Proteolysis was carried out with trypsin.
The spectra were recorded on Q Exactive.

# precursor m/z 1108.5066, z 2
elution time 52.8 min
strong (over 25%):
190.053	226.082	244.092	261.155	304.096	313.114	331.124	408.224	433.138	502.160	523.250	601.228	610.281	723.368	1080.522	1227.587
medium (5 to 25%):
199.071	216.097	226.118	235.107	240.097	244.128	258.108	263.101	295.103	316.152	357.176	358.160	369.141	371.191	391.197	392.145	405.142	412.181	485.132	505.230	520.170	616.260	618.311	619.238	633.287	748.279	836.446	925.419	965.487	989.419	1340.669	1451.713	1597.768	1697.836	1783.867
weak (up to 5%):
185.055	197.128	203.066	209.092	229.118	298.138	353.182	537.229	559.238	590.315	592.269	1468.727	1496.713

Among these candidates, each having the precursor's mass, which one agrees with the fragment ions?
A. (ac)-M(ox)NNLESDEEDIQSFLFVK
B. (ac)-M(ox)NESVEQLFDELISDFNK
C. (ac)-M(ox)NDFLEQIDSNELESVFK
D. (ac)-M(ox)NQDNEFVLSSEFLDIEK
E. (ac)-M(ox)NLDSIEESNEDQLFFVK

Answer: B
Matched b and y fragment ions: 2 for A, 20 for B, 3 for C, 2 for D and 4 for E.

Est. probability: 99%
Peak identities: 185.055 int. SD-H2O, 190.053 b1, 203.066 int. SD, 216.097 int. NE-CO, 226.082 int. NE-H2O, 229.118 int. VE, 235.107 int. FD-CO, 240.097 b2-CH4SO, 244.092 int. NE, 244.128 y2-NH3, 258.108 int. EQ, 261.155 y2, 263.101 int. FD, 298.138 int. ESV-H2O, 304.096 b2, 313.114 int. NES-H2O, 316.152 int. ESV, 331.124 int. NES, 353.182 int. EQL-H2O, 357.176 int. VEQ, 358.160 int. DEL, 369.141 b3-CH4SO, 371.191 int. EQL, 391.197 y3-NH3, 392.145 int. FDE, 405.142 a3, 408.224 y3, 433.138 b3, 502.160 b4-H2O, 505.230 int. LFDE, 520.170 b4, 523.250 y4, 592.269 y5-H2O, 601.228 b5-H2O, 610.281 y5, 619.238 b5, 723.368 y6, 748.279 b6, 836.446 y7, 925.419 b8-CH4SO, 965.487 y8, 989.419 b8, 1080.522 y9, 1227.587 y10, 1340.669 y11, 1451.713 y12-NH3, 1468.727 y12, 1597.768 y13, 1783.867 y15